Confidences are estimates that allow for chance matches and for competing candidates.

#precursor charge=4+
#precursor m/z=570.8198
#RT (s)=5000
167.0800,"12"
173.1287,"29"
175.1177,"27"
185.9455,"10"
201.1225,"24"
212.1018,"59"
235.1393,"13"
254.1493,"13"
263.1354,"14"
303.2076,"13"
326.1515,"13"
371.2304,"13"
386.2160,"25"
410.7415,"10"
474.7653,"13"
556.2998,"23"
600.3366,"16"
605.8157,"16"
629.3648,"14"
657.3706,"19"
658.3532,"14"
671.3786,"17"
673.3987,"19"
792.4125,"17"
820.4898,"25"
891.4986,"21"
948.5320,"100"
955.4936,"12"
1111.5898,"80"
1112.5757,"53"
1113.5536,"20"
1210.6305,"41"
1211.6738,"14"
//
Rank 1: GGAIEGAVASKEEILALATLPNR
Chance of being right: 60%
Precursor neutral mass: 2279.250 Da
Interpreted peaks:
175.1177,y1
386.2160,y3
600.3366,y5
671.3786,y6
891.4986,b19 2+

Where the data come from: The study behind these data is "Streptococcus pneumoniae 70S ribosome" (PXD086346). The sample was prepared from Streptococcus pneumoniae TIGR4. Recorded for this sample: strain: TIGR4; material: purified 70S ribosome; genotype: wild type; extract: in-gel trypsin digest, three gel slices. Digested with trypsin. Spectrometer: Q Exactive HF.